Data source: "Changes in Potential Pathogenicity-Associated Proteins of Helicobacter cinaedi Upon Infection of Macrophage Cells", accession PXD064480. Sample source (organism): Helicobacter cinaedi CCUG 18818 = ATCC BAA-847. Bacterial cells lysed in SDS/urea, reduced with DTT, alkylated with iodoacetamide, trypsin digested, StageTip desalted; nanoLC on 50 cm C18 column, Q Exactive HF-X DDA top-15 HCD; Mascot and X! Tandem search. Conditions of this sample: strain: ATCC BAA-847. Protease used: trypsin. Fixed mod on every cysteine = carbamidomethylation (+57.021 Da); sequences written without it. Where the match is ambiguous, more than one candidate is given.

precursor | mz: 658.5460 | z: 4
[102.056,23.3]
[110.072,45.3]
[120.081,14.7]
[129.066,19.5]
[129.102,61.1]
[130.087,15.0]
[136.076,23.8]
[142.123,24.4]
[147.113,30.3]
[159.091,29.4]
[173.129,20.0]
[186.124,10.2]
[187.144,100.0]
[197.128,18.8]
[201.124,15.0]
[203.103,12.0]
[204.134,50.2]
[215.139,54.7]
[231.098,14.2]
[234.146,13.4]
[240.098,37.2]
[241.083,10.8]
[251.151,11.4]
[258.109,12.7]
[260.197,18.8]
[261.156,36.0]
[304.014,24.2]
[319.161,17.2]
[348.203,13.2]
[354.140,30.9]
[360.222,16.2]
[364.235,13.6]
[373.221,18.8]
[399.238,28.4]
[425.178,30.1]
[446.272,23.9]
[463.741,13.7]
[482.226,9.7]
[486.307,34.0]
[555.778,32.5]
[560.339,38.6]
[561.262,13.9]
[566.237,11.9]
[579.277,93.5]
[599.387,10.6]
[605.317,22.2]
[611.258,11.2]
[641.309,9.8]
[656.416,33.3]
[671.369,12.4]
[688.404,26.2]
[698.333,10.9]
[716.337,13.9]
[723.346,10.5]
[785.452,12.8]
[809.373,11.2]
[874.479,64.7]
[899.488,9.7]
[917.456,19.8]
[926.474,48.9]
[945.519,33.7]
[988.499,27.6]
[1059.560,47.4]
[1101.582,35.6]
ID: ITEEATHSWYEDNEPLHPYDGK 90%
Mods: none
Chemical formula: C117H163N29O41
Theoretical neutral mass: 2630.1561 Da
Error: -0.5 ppm
Bond coverage: 8 of 21
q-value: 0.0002
Peak annotations:
147.113  y1
204.134  y2
319.161  y3
482.226  y4
579.277  y5
716.337  y6
926.474  y8
463.741  y8(2+)
215.139  b2
129.102  y1-H2O
130.087  y1-NH3
186.124  y2-H2O
561.262  y5-H2O
698.333  y6-H2O
197.128  b2-H2O
187.144  a2
348.203  int PLH
723.346  int PLHPYD
102.056  Imm-E
110.072  Imm-H
136.076  Imm-Y
159.091  Imm-W